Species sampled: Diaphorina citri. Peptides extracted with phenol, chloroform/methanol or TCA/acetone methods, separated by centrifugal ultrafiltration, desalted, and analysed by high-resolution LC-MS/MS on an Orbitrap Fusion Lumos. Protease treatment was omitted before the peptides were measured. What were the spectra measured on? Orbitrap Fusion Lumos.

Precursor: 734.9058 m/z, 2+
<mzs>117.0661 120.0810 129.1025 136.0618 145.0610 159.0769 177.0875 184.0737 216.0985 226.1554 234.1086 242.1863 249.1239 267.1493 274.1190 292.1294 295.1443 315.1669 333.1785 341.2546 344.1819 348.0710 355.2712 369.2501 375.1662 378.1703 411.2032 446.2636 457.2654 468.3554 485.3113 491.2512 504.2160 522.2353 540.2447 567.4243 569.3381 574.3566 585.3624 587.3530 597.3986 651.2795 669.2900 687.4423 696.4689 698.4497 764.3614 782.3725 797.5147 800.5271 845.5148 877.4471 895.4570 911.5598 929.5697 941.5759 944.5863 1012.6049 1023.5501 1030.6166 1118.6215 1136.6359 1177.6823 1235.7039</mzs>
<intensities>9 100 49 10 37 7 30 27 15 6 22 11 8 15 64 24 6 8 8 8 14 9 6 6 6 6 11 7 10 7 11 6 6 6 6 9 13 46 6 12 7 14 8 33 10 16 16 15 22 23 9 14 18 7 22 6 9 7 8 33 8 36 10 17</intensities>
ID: GSFFTELLKLVGSA 0.99
Modified residues: none | Formula: C69H109N15O20 | Monoisotopic mass: 1467.7973 Da | Share of listed intensity explained: 74% | Bond coverage: 11 of 13 | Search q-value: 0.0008 | Organism: Diaphorina citri | Measured neutral mass: 1467.797 Da
Explained peaks: a2 (117.0661) | imm. F (120.0810) | b2 (145.0610) | y2-H2O (159.0769) | y2 (177.0875) | y3-H2O (216.0985) | y3 (234.1086) | internal-LK (242.1863) | internal-FT (249.1239) | internal-FF-CO (267.1493) | b3-H2O (274.1190) | b3 (292.1294) | internal-FF (295.1443) | y4-H2O (315.1669) | y4 (333.1785) | internal-KLV (341.2546) | internal-TEL (344.1819) | internal-LLK (355.2712) | y5 (446.2636) | internal-TELL (457.2654) | internal-LLKL (468.3554) | internal-FTEL (491.2512) | b5-H2O (522.2353) | b5 (540.2447) | y6 (574.3566) | b6-H2O (651.2795) | b6 (669.2900) | y7 (687.4423) | b7-H2O (764.3614) | b7 (782.3725) | y8 (800.5271) | b8-H2O (877.4471) | b8 (895.4570) | y9-H2O (911.5598) | y9 (929.5697) | y10-H2O (1012.6049) | b9 (1023.5501) | y10 (1030.6166) | b10-H2O (1118.6215) | b10 (1136.6359) | y11 (1177.6823) | b11 (1235.7039)